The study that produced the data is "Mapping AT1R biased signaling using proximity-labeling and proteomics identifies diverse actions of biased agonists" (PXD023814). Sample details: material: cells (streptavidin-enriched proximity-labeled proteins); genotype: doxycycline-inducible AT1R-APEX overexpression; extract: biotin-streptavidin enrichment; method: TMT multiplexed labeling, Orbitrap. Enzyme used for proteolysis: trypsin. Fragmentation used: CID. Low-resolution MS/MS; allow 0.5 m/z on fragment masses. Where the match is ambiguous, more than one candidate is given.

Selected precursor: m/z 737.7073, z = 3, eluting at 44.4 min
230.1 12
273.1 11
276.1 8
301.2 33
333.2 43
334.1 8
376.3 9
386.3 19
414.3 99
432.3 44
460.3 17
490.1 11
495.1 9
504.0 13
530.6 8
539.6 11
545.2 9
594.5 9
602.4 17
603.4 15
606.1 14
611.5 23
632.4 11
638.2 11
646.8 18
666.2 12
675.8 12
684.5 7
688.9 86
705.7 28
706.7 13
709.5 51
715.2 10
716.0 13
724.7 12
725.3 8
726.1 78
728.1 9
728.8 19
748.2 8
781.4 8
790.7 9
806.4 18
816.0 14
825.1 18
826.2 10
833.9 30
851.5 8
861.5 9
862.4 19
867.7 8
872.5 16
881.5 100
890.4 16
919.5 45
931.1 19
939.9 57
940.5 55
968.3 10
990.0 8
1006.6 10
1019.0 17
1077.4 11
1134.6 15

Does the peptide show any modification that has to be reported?
Yes, namely a TMT 6/10/11-plex tag on the N-terminus.

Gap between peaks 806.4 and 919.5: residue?
The residue matching the gap of 113.1 is leucine or isoleucine (L/I), residue mass 113.1.

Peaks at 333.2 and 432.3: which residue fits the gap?
The gap comes to 99.1. The residue that fits is valine (V), residue mass 99.1.

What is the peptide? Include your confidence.
(+229.16)-LFSDGGLSQSQDDSIVGTR
Confidence: high, 99%
Close rivals: none close

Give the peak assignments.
[(276.1, "y2"), (333.2, "y3"), (414.3, "y4-H2O"), (432.3, "y4"), (539.6, "y10(2+)"), (602.4, "b10-H2O(2+)"), (611.5, "b10(2+)"), (632.4, "y6"), (646.8, "y12(2+)"), (781.4, "b13-H2O(2+)"), (790.7, "b13(2+)"), (806.4, "b6"), (833.9, "b14(2+)"), (861.5, "y17(2+)"), (862.4, "y8"), (881.5, "b15-H2O(2+)"), (890.4, "b15(2+)"), (919.5, "b7"), (931.1, "b16-H2O(2+)"), (939.9, "b16(2+)"), (1006.6, "b8"), (1019.0, "b18(2+)"), (1134.6, "b9")]

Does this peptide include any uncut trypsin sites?
It has none.